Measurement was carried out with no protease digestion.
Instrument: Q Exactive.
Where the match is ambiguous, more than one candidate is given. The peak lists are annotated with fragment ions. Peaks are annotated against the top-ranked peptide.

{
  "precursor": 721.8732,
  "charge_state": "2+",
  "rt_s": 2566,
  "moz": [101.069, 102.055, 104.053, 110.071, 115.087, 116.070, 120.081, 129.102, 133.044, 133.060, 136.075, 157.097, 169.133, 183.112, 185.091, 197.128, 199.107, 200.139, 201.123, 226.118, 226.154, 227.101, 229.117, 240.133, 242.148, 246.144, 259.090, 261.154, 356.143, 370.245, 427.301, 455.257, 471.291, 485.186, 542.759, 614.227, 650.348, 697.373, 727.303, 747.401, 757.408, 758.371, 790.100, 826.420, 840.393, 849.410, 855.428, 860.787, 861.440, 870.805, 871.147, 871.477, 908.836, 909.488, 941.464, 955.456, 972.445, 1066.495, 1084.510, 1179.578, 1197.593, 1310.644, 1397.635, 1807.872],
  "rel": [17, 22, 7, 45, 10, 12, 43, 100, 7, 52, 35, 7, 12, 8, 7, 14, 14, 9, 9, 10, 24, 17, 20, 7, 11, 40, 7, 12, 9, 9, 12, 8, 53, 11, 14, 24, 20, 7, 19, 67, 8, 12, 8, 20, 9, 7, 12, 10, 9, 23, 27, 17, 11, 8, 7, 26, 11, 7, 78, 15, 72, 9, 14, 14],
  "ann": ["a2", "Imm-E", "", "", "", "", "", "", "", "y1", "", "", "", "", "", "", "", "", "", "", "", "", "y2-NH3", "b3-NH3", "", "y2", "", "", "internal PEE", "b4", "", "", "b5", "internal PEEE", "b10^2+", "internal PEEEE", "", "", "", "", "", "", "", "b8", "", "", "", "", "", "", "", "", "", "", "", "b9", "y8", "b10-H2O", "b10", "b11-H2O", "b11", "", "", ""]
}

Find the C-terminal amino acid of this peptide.
Asparagine [N].

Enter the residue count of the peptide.
13 amino acid residues.

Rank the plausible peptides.
GAKLTPEEEEILN [0.99]

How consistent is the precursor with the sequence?
Against the calculated m/z of 721.8723, the error is +1.3 ppm.

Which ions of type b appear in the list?
b4, b5, b8, b9, b10 and b11.